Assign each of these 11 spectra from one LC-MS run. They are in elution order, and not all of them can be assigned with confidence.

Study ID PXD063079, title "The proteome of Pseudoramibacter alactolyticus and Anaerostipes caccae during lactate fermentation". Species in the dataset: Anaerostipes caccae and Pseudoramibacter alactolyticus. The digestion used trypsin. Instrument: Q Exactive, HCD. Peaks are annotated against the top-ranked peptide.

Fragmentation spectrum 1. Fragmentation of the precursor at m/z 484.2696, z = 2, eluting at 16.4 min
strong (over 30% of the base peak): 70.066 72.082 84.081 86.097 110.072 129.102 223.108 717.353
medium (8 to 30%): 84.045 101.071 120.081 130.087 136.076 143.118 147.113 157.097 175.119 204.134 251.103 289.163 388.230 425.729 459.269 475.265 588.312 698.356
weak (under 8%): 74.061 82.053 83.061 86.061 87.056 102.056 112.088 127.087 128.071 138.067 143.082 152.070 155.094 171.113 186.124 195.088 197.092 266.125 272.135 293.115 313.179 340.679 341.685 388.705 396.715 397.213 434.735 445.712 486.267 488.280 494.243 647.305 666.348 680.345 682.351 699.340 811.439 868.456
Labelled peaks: no assignments
Call: not identified

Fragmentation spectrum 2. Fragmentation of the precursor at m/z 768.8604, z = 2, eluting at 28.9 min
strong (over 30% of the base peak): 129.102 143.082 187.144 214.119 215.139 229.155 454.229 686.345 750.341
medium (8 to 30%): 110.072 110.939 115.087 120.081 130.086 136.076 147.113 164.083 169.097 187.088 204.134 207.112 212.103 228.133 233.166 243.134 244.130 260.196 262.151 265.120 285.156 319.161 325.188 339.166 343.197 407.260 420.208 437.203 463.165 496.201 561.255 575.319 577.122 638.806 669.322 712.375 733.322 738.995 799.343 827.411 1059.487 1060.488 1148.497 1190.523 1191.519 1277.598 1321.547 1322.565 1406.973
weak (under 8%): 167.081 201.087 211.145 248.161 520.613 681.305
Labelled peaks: 147.113 (y1 +K), 248.161 (y2 +T), 575.319 (y5 +PVM), 712.375 (y6 +H), 827.411 (y7 +D), 1059.487 (y9 +TM), 1190.523 (y10 +M), 215.139 (b2 +TI), 129.102 (y1-H2O), 130.086 (y1-NH3), 187.144 (a2), 110.072 (imm H), 1060.488 (y9+i), 1191.519 (y10+i)
Call: TIMMTMDHPVMTK picked at isotope +1 [0.99]
Modified residues: none | Matched intensity: 31% | Species: Anaerostipes caccae

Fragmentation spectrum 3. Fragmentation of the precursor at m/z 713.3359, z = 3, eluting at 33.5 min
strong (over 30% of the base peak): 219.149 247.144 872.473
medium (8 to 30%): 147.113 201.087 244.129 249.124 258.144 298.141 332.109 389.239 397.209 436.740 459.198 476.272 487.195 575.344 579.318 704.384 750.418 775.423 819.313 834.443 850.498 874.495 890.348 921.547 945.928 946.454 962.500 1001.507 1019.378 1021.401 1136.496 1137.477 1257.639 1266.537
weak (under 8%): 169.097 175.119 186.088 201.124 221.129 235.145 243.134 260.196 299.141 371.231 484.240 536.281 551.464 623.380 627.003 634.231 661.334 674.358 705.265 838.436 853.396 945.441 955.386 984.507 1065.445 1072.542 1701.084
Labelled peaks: 147.113 (y1 +K), 389.239 (y3 +IE), 476.272 (y4 +S), 575.344 (y5 +V), 704.384 (y6 +E), 775.423 (y7 +A), 872.473 (y8 +P), 436.740 (y8²⁺), 1001.507 (y9 +E), 1072.542 (y10 +A), 1257.639 (y12 +AN), 945.928 (y17²⁺), 247.144 (b2 +FV), 1065.445 (b9), 1136.496 (b10 +A), 258.144 (y2-H2O), 371.231 (y3-H2O), 219.149 (a2), 169.097 (internal PA), 186.088 (internal AN), 201.087 (internal AE), 201.124 (internal SI), 243.134 (internal IE), 298.141 (internal AEP), 397.209 (internal PAEV), 484.240 (internal PAEVS), 487.195 (internal ADYH)
Call: FVADYHM[Oxidation]ANAEPAEVSIEK picked at isotope +1 [0.85] or FVADYH[Oxidation]MANAEPAEVSIEK picked at isotope +1 [0.10]
Same sequence; the site is what is uncertain.
Modified residues: oxidation on M7 | Matched intensity: 59% | Species: Anaerostipes caccae

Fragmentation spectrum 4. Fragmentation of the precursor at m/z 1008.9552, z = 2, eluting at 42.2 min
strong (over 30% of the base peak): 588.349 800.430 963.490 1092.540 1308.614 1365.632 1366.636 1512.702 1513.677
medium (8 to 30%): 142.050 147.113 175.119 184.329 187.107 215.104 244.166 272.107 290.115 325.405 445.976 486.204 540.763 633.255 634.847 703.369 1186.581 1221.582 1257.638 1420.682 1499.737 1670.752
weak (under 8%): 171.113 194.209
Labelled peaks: 175.119 (y1 +R), 588.349 (y5), 703.369 (y6 +D), 800.430 (y7 +P), 963.490 (y8 +Y), 1092.540 (y9 +E), 1221.582 (y10 +E), 1308.614 (y11 +S), 1365.632 (y12 +G), 1512.702 (y13 +F), 1670.752 (y15 +GT), 215.104 (b2 +DV), 486.204 (b5-H2O), 187.107 (a2), 1366.636 (y12+i)
Call: DVMGTFGSEEYPDSVNIR picked at isotope +1 [0.99]
Modified residues: none | Matched intensity: 67% | Species: Anaerostipes caccae

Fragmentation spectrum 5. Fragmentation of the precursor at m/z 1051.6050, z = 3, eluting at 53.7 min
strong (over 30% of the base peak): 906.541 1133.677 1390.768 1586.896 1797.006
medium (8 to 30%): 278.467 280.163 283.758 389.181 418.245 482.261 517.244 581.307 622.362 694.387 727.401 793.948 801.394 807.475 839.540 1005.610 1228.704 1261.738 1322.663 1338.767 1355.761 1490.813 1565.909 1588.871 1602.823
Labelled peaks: 418.245 (y4), 581.307 (y5 +Y), 694.387 (y6 +I), 807.475 (y7 +I), 906.541 (y8 +V), 1005.610 (y9 +V), 1133.677 (y10 +Q), 1261.738 (y11 +Q), 1390.768 (y12 +E), 1586.896 (y14 +PV), 793.948 (y14²⁺), 1797.006 (y16 +PL), 839.540 (b7), 1355.761 (b11), 1565.909 (b13 +PL), 622.362 (y11-H2O²⁺), 1338.767 (b11-NH3), 389.181 (internal PQY), 517.244 (internal QPQY)
Call: IKEVLKQPQYQPLPVEQQVVIIYAATR picked at isotope +1 [0.90]
Modified residues: none | Matched intensity: 80% | Species: Anaerostipes caccae

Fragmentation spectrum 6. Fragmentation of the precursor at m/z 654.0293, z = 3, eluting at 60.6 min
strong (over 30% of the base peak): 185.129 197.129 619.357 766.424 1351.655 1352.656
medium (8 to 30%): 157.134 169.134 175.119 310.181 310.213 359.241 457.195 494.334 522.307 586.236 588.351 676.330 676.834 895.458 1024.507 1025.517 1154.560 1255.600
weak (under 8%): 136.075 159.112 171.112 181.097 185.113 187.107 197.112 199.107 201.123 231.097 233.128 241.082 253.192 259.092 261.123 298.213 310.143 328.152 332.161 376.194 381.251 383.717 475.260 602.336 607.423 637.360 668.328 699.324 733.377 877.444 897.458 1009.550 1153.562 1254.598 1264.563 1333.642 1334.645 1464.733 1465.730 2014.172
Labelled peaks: 175.119 (y1 +R), 359.241 (y3 +AI), 522.307 (y4 +Y), 619.357 (y5 +P), 310.181 (y5²⁺), 766.424 (y6 +F), 383.717 (y6²⁺), 895.458 (y7 +E), 1024.507 (y8 +E), 1153.562 (y9 +E), 1254.598 (y10 +T), 1351.655 (y11 +P), 676.330 (y11²⁺), 1464.733 (y12 +L), 185.129 (b2 +AL), 298.213 (b3 +I), 494.334 (b5 +PV), 607.423 (b6 +L), 602.336 (y5-NH3), 1333.642 (y11-H2O), 1334.645 (y11-NH3), 157.134 (a2), 169.134 (internal PV-CO), 171.112 (internal PT-CO), 181.097 (internal PT-H2O), 197.129 (internal PV), 199.107 (internal PT), 231.097 (internal TE), 233.128 (internal PY-CO), 241.082 (internal EE-H2O), 259.092 (internal EE), 261.123 (internal PY), 310.213 (internal IPV), 328.152 (internal PTE), 332.161 (internal PYA), 457.195 (internal PTEE), 586.236 (internal PTEEE), 637.360 (internal PVLPTE), 136.075 (imm Y), 676.834 (y11²⁺+i), 1025.517 (y8+i), 1154.560 (y9+i), 1255.600 (y10+i), 1352.656 (y11+i), 1465.730 (y12+i)
Call: ALIPVLPTEEEFPYAIR picked at isotope +2 [0.99]
Modified residues: none | Matched intensity: 89% | Species: Anaerostipes caccae

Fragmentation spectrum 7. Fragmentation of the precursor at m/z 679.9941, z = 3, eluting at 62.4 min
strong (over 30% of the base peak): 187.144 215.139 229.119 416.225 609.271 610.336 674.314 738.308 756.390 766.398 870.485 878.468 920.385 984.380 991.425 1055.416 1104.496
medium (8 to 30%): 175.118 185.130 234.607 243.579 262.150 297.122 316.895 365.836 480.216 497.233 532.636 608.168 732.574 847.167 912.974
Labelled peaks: 175.118 (y1 +R), 262.150 (y2 +S), 480.216 (y4 +AM[Oxidation]), 609.271 (y5 +E), 738.308 (y6 +E), 984.380 (y8 +DM), 1055.416 (y9 +A), 215.139 (b2 +TI), 756.390 (b7), 416.225 (y4-CH4SO), 674.314 (y6-CH4SO), 1104.496 (y10-CH4SO), 497.233 (b5-H2O), 187.144 (a2), 185.130 (internal LA), 229.119 (internal ID)
Call: TIDQGLQILADMEEAM[Oxidation]SR picked at isotope +1 [0.99]
Modified residues: oxidation on M16 | Matched intensity: 58% | Species: Anaerostipes caccae

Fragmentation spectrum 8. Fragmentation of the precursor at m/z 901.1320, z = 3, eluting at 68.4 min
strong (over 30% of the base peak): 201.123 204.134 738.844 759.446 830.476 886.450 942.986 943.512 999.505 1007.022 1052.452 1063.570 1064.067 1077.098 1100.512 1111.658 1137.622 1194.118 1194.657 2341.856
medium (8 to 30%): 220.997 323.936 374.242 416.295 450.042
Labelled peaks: 886.450 (y15²⁺), 942.986 (y16²⁺ +L), 1007.022 (y17²⁺ +Q), 1063.570 (y18²⁺ +I), 1194.118 (y20²⁺ +NF), 1064.067 (y18²⁺+i)
Call: ANQNFIQLQDQLQRIEEEIAGSR picked at isotope +1 [0.60]

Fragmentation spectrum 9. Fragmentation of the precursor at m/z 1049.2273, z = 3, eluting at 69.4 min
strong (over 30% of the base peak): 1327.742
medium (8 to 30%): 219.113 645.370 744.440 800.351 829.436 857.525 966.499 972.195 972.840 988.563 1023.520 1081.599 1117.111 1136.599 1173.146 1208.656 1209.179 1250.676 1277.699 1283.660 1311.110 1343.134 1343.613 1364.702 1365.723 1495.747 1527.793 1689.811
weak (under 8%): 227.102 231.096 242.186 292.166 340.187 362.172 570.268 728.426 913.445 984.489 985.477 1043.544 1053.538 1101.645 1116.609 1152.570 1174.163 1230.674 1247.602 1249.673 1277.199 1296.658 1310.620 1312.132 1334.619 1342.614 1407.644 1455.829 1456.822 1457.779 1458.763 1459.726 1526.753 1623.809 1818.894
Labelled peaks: 645.370 (y7), 744.440 (y8 +V), 857.525 (y9 +L), 988.563 (y10 +M), 1101.645 (y11 +I), 1230.674 (y12 +E), 1327.742 (y13 +P), 1455.829 (y14 +K), 728.426 (y14²⁺), 1116.609 (y21²⁺), 1173.146 (y22²⁺ +L), 1208.656 (y23²⁺ +A), 1277.199 (y24²⁺ +H), 1457.779 (y27²⁺ +PYT), 972.195 (y27³⁺), 231.096 (b2 +TE), 800.351 (b7), 913.445 (b8 +L), 984.489 (b9 +A), 1283.660 (b12 +SVI), 1526.753 (b14 +NE), 1689.811 (b15 +Y), 1152.570 (b11-H2O), 227.102 (internal EP), 292.166 (internal YK), 340.187 (internal PEI), 362.172 (internal PYT), 570.268 (internal PYTHA), 1117.111 (y21²⁺+i), 1277.699 (y24²⁺+i), 1456.822 (y14+i)
Call: TEPYTHALASVINEYKPEIMLVGATAIGR picked at isotope +1 [0.99]
Modified residues: none | Matched intensity: 55% | Species: Anaerostipes caccae

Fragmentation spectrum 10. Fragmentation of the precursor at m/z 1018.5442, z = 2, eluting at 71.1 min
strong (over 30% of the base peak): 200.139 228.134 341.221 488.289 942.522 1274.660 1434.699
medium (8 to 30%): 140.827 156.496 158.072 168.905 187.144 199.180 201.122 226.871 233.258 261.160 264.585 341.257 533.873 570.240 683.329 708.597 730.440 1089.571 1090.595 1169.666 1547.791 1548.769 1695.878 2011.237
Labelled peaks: 730.440 (y6), 942.522 (y8 +PD), 1089.571 (y9 +F), 1274.660 (y12 +GGA), 1434.699 (y13 +C[Carbamidomethyl]), 1547.791 (y14 +I), 228.134 (b2 +NI), 341.221 (b3 +L), 488.289 (b4 +F), 200.139 (a2), 261.160 (internal LF), 570.240 (internal PDLDE), 683.329 (internal PDLDEI)
Call: NILFIC[Carbamidomethyl]GGAFPDLDEIIK picked at isotope +1 [0.90]
Modified residues: carbamidomethylation on C6 | Matched intensity: 68% | Species: Anaerostipes caccae

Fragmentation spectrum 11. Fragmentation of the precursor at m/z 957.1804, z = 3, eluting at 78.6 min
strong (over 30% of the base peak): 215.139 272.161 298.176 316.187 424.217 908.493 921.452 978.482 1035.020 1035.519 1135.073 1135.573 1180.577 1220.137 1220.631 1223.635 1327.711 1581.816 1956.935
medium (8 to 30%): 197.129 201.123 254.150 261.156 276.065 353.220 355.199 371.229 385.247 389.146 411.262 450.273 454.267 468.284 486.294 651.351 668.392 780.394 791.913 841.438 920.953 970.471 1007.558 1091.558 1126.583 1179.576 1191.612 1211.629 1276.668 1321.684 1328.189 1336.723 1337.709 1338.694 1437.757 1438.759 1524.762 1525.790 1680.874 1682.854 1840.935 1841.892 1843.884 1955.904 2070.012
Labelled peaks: 261.156 (y2 +NK), 424.217 (y3 +Y), 651.351 (y5 +NI), 780.394 (y6 +E), 908.493 (y7 +K), 1007.558 (y8 +V), 1223.635 (y10 +SE), 1336.723 (y11 +L), 1437.757 (y12 +T), 1524.762 (y13 +S), 1581.816 (y14 +G), 1680.874 (y15 +V), 1840.935 (y16 +C[Carbamidomethyl]), 920.953 (y16²⁺), 1955.904 (y17 +D), 978.482 (y17²⁺), 1035.020 (y18²⁺ +L), 1091.558 (y19²⁺ +L), 1135.073 (y20²⁺ +S), 1191.612 (y21²⁺ +I), 1220.137 (y22²⁺ +G), 1276.668 (y23²⁺ +I), 215.139 (b2 +TI), 316.187 (b3 +T), 486.294 (b5 +IG), 1211.629 (y22-NH3²⁺), 197.129 (b2-H2O), 298.176 (b3-H2O), 411.262 (b4-H2O), 468.284 (b5-H2O), 668.392 (b7-H2O), 201.123 (internal IS), 254.150 (internal TIG-H2O), 272.161 (internal TIG), 276.065 (internal DC[Carbamidomethyl]), 371.229 (internal IGIS), 385.247 (internal ITIG), 921.452 (y16²⁺+i), 1035.519 (y18²⁺+i), 1135.573 (y20²⁺+i), 1220.631 (y22²⁺+i), 1438.759 (y12+i)
Call: TITIGISLLDC[Carbamidomethyl]VGSTLSEVKENIYNK picked at isotope +2 [0.99]
Modified residues: carbamidomethylation on C11 | Matched intensity: 77% | Species: Anaerostipes caccae